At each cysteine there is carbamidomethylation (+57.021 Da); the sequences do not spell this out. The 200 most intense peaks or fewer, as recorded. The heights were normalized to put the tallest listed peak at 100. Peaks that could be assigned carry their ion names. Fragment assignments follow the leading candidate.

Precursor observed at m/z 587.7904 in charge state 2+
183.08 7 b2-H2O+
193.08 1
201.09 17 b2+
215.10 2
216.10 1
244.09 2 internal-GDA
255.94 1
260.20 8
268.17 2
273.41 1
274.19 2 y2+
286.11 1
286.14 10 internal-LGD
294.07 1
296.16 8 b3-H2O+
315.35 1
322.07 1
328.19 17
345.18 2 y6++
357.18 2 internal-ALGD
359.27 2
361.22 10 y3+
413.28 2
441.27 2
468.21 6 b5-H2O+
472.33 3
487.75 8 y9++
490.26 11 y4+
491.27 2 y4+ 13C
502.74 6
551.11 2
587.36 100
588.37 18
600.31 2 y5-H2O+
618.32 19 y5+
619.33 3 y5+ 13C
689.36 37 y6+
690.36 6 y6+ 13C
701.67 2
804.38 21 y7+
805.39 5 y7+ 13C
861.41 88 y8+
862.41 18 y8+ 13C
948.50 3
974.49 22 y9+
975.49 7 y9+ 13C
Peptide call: EALGDAQQ[Deamidated]SVR (confident)
Molecular formula: C47H79N15O20
Mass error: +3.1 ppm
Matched intensity: 64%
Bond coverage: 8 of 10
Source protein: DnaJ homolog subfamily C member 7 (DNAJC7, Q99615)
Observed mass: 1173.566 Da
Order not shown by the fragments: E1-A2, V10-R11

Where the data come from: The sample was sourced from Homo sapiens. Recorded for this sample: run type: fraction series; material: cell lysate tryptic digest; method: 2D SCX-RP UHPLC-MS/MS, long gradients; fraction: SCX 10 mM salt step. Digestion was done with trypsin. Fragmentation type: HCD.